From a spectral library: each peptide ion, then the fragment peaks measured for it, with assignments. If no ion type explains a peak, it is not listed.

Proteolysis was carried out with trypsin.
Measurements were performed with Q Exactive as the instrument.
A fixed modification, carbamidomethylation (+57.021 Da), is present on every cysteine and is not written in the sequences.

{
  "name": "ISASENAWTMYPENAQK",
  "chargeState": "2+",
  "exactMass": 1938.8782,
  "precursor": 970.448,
  "mz": [129.102,136.075,147.112,159.091,183.113,201.122,217.081,228.097,246.106,254.149,258.145,275.171,315.130,331.124,341.144,346.210,412.182,443.225,460.248,540.238,669.316,686.344,832.383,849.404,1081.488],
  "intensity": [0.064,0.193,0.042,0.117,0.121,0.093,0.074,0.049,0.041,0.048,0.057,0.067,0.042,0.082,0.129,0.058,0.150,0.041,0.214,0.044,0.066,1.000,0.047,0.136,0.108],
  "assignment": ["y1-H2O","imm Y","y1","imm W","b2-H2O","b2","internal SE","internal SAS-H2O","internal SAS","b3-H2O","y2-NH3","y2","internal ENA","internal SEN","internal PEN","y3","internal PENA","y4-NH3","y4","internal PENAQ","y6-NH3","y6","y7-NH3","y7","y9"]
}
Match probability: 0.99

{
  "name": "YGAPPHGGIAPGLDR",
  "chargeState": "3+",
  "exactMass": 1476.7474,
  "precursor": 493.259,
  "mz": [110.072,136.076,175.120,193.097,221.093,226.120,460.257,557.306,798.445,855.473,992.532],
  "intensity": [0.226,1.000,0.173,0.042,0.146,0.044,0.031,0.112,0.038,0.175,0.216],
  "assignment": ["imm H","imm Y","y1","a2","b2","internal GAP","y4","y5","y8","y9","y10"]
}
Match probability: 0.99

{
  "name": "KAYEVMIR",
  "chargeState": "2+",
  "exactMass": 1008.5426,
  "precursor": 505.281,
  "mz": [102.056,104.053,112.088,136.076,158.092,175.120,183.114,200.139,518.310,647.348,810.408,881.456],
  "intensity": [0.060,0.193,0.209,0.650,0.053,1.000,0.114,0.064,0.089,0.096,0.147,0.124],
  "assignment": ["imm E","imm M","imm R-NH3","imm Y","y1-NH3","y1","b2-NH3","b2","y4","y5","y6","y7"]
}
Match probability: 0.99

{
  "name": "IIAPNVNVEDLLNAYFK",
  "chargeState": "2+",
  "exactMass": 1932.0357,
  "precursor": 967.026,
  "mz": [120.082,129.103,136.076,147.113,169.098,184.108,186.124,199.181,212.103,214.119,227.175,283.142,294.182,311.171,425.213,457.244,458.187,524.282,528.285,642.322,868.492,983.525,1112.554,1325.663],
  "intensity": [0.389,0.205,0.316,0.170,0.127,0.078,0.080,0.665,1.000,0.106,0.449,0.136,0.238,0.259,0.189,0.115,0.071,0.092,0.094,0.101,0.109,0.093,0.162,0.100],
  "assignment": ["imm F","y1-H2O","imm Y","y1","internal AP","internal PN-CO","internal NV-CO","a2","internal PN","internal NV","b2","internal APN","y2","internal PNV","internal PNVN","y3","internal NVED","internal PNVNV","y4","y5","y7","y8","y9","y11"]
}
Match probability: 0.99